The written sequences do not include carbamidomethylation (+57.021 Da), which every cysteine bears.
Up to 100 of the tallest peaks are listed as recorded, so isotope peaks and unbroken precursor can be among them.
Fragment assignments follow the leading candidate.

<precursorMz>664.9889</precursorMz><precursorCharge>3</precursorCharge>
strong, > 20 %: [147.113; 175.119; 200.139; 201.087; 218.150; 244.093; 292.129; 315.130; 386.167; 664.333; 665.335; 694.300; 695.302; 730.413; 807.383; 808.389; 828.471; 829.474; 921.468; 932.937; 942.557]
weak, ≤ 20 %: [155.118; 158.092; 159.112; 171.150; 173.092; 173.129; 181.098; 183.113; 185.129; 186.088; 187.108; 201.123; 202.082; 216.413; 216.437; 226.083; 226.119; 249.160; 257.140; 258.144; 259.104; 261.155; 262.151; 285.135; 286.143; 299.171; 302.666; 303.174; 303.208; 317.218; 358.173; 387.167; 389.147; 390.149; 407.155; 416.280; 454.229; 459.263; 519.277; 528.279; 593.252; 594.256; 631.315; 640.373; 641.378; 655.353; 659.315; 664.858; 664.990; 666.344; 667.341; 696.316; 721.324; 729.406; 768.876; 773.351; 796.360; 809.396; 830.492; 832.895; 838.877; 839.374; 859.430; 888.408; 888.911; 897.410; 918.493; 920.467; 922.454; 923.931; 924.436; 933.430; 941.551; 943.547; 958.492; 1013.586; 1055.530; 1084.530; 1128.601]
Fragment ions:
147.113: y1
159.112: y3 2+
183.113: b2-NH3
200.139: b2
201.123: y2-NH3
218.150: y2
317.218: y3
459.263: y8 2+
528.279: int(EIRE)
631.315: y6-NH3
659.315: prec-NH3 3+
664.990: prec 3+
773.351: b14 2+
832.895: y15 2+
838.877: b15 2+
839.374: b15 2+ M+1
888.408: b16 2+
888.911: b16 2+ M+1
897.410: y16 2+
923.931: b17 2+
924.436: y17-NH3 2+
932.937: y17 2+
Leading candidate: KAEESDGETEIREAMVAK 0.99
Modifications: none | Theoretical neutral mass: 1991.9470 Da | Matched intensity: 21% | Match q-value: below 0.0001 | Protein match: 26S proteasome non-ATPase regulatory subunit 6 (EmuJ_000960400, A0A068YI69) | Position in protein: 92-109 | Species: Echinococcus multilocularis

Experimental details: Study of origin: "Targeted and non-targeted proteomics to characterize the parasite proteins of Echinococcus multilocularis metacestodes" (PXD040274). Source organism: Echinococcus multilocularis. Conditions of this sample: material: metacestode vesicle tissue; method: nanoLC C18, Q Exactive, data-dependent label-free. The digesting enzyme was trypsin. Method used for fragmentation: HCD.